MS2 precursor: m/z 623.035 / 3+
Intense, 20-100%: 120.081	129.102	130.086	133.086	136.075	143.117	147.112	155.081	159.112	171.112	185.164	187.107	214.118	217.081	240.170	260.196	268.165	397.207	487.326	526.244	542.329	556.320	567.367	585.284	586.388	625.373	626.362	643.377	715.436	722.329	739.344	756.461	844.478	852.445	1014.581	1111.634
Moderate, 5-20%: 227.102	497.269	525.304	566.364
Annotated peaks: 129.102 y1-H2O, 130.086 y1-NH3, 143.117 internal-GI-CO, 147.112 y1, 155.081 internal-PG, 159.112 internal-SV-CO, 171.112 internal-GI, 187.107 internal-SV, 214.118 internal-VN, 260.196 y2, 268.165 internal-IPG, 397.207 internal-PGIE, 487.326 y4, 525.304 b5-NH3, 542.329 b5, 556.320 y10^2, 586.388 y5, 643.377 b6, 715.436 y6, 756.461 b7, 844.478 y7, 1014.581 y9, 1111.634 y10
Best candidate: KLSVNTIPGIEEVNIIK
Probability: 0.99
Formula: C84H147N21O26 | Intensity explained: 64% | Bonds covered: 10 of 16 | Source protein: Transcription factor BTF3 (bic, Q9U9Q7) | Location: 45-61 | Organism: Drosophila melanogaster | Neutral mass: 1866.083 Da | Order not shown by the fragments: K1-N5, G9-I10, N14-I15

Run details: Sample organism: Drosophila melanogaster. The protease here was trypsin. Acquisition: HCD on Q Exactive.